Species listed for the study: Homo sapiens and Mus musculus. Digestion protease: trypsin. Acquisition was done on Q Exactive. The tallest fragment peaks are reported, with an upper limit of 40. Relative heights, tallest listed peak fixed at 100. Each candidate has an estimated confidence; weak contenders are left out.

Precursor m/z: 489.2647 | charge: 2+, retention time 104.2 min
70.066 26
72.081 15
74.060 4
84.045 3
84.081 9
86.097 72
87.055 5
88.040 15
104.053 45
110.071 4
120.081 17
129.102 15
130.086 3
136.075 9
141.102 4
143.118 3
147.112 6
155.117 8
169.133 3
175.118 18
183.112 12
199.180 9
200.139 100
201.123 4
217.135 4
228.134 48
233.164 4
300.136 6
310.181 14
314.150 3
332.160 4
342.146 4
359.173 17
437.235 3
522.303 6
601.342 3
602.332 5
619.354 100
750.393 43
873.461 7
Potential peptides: {"NLMPSFIR": "99%"}
Modifications: none
Chemical formula: C44H72N12O11S
Mass error: -1.6 ppm
Explained intensity: 78%
Measured neutral mass: 976.515 Da
Residues whose order the peaks leave open: N1-L2, S5-I7
Fragment annotation: 175.118 = y1 | 522.303 = y4 | 619.354 = y5 | 310.181 = y5^2+ | 750.393 = y6 | 228.134 = b2 | 359.173 = b3 | 601.342 = y5-H2O | 602.332 = y5-NH3 | 342.146 = b3-NH3 | 87.055 = a1 | 200.139 = a2 | 314.150 = int(PSF-H2O) | 332.160 = int(PSF) | 70.066 = Imm-P | 86.097 = Imm-L/I | 104.053 = Imm-M | 120.081 = Imm-F